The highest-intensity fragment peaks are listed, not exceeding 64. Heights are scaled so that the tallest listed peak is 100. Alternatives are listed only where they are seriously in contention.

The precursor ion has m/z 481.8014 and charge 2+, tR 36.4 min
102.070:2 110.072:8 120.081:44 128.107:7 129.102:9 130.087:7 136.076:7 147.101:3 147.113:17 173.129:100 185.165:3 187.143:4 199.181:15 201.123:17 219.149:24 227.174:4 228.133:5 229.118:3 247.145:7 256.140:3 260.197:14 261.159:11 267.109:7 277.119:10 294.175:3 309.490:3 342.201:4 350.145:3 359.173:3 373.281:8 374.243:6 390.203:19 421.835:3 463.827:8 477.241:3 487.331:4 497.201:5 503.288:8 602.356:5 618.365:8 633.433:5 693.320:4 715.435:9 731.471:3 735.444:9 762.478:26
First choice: SIEFIIIK 99%
Chemical formula: C47H79N9O12
Monoisotopic mass: 961.5848 Da
Precursor error: +3.6 ppm
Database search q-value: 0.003
Residues the ladder does not order: S1-I2, F4-I5
Peaks accounted for: a2 = 173.129 | immonium F = 120.081 | y6 = 762.478 | int. IEF = 390.203 | y1 = 147.113 | b2 = 201.123 | int. II-CO = 199.181 | y2 = 260.197 | int. FI = 261.159 | int. EF = 277.119 | y1-H2O = 129.102 | int. IEFI = 503.288 | y3 = 373.281 | y1-NH3 = 130.087 | int. FII = 374.243 | y5 = 633.433 | int. II = 227.174 | int. FIII = 487.331

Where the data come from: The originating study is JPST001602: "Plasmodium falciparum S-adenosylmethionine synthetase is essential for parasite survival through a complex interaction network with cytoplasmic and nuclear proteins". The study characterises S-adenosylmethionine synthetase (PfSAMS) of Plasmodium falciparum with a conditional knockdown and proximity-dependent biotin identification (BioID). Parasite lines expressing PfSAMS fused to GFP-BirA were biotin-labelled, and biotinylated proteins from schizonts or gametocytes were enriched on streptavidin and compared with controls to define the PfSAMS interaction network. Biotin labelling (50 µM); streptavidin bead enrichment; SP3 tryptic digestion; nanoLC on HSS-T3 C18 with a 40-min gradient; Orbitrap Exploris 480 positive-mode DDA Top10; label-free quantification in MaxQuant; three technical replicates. The sample: organism: Plasmodium falciparum; strain: NF54; extract: streptavidin pull-down of biotinylated proteins; method: nanoLC-MS/MS Orbitrap Exploris 480 DDA positive mode. Proteins were cut into peptides with trypsin. The experiment used HCD for fragmentation.